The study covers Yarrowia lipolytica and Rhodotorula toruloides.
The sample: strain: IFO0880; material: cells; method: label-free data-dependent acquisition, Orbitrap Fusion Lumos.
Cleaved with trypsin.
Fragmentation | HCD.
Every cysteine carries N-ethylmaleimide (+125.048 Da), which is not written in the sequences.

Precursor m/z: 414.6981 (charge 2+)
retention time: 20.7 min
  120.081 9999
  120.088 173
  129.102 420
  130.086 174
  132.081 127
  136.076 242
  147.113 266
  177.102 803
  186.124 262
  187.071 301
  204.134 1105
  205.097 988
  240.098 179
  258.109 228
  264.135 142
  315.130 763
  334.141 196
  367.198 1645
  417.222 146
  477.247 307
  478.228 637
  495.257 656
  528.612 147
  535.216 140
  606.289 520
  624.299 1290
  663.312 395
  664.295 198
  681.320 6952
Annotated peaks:
147.113	y1
204.134	y2
367.198	y3
495.257	y4
624.299	y5
681.320	y6
205.097	b2
334.141	b3
129.102	y1-H2O
130.086	y1-NH3
186.124	y2-H2O
477.247	y4-H2O
478.228	y4-NH3
606.289	y5-H2O
663.312	y6-H2O
664.295	y6-NH3
177.102	a2
187.071	GE internal
240.098	EQ-H2O internal
258.109	EQ internal
315.130	GEQ internal
120.081	imm. F
136.076	imm. Y
Top hit: FGEQYGK [firm]
Mods: none; Molecular formula: C38H53N9O12; Theoretical neutral mass: 827.3814 Da; Explained intensity: 97%; Bonds covered: 6 of 6; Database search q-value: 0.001; Order not shown by the fragments: none